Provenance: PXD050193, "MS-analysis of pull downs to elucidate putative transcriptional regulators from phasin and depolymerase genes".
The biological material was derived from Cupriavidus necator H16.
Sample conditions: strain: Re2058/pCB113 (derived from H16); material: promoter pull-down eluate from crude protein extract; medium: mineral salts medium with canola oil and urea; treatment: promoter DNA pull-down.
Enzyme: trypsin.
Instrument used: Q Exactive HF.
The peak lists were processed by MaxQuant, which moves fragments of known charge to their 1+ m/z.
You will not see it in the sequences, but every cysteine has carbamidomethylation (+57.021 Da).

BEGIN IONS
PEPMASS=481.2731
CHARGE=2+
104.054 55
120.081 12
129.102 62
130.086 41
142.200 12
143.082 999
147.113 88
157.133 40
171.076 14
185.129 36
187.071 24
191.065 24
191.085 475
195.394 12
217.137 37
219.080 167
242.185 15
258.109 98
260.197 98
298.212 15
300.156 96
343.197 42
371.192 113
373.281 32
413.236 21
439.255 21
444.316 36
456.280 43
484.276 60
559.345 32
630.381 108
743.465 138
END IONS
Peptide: SMLADALLK - very high
Molecular formula: C42H76N10O13S
Share of listed intensity explained: 58%
Cleavages seen: 7 of 8
Identified fragments: y1 = 147.113, y2 = 260.197, y3 = 373.281, y4 = 444.316, y5 = 559.345, y6 = 630.381, y7 = 743.465, b2 = 219.080, y1-18 = 129.102, y1-17 = 130.086, y2-18 = 242.185, a2 = 191.085, internal LA-28 = 157.133, internal LA = 185.129, internal AD = 187.071, internal ADA = 258.109, internal ALL = 298.212, internal LAD = 300.156, internal LADA = 371.192, internal DALL = 413.236, M immonium = 104.054